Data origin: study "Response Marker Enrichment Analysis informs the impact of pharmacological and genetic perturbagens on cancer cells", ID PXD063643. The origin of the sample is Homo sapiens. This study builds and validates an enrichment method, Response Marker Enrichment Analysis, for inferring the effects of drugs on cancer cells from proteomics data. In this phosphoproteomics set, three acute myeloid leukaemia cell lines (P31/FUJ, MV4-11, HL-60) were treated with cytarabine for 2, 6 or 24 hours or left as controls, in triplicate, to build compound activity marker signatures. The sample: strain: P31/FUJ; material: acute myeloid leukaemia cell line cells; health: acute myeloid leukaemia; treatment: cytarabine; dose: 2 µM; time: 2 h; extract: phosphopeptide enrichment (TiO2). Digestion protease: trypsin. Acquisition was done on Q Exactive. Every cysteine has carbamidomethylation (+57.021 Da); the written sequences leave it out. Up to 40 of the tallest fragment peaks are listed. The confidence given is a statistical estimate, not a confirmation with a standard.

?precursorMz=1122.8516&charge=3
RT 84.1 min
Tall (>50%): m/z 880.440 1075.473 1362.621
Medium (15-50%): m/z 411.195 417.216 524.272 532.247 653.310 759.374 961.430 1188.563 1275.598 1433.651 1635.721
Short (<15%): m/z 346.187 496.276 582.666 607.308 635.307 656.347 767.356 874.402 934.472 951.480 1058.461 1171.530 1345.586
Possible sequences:
- (pyro)-QLADLENLAFVTDGNFDSASSLNSDNLDAGNR	almost certain, 99%
Mods: cyclisation to pyroglutamate on the N-terminus
Theoretical neutral mass: 3365.5284 Da
Precursor mass error: +1.4 ppm
Bond coverage: 17 of 31
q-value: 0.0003
Protein: tRNA (guanine(27)-N(2))-dimethyltransferase (TRMT1L, Q7Z2T5)
Protein positions: 87-118
Taxon: Homo sapiens
Stretches of unproven order: Q1-L5, F10-F16, D17-S18, N26-L27, G30-R32
Fragment ions:
880.440,b8
1075.473,y10
1362.621,y13
1275.598,y12
961.430,y9
524.272,b5
1635.721,y16
1188.563,y11
417.216,y4
653.310,b6
532.247,y5
1433.651,y14
759.374,y7
767.356,b7
496.276,a5
951.480,b9
874.402,y8
346.187,y3
1058.461,y10-NH3
1345.586,y13-NH3
1171.530,y11-NH3
635.307,b6-H2O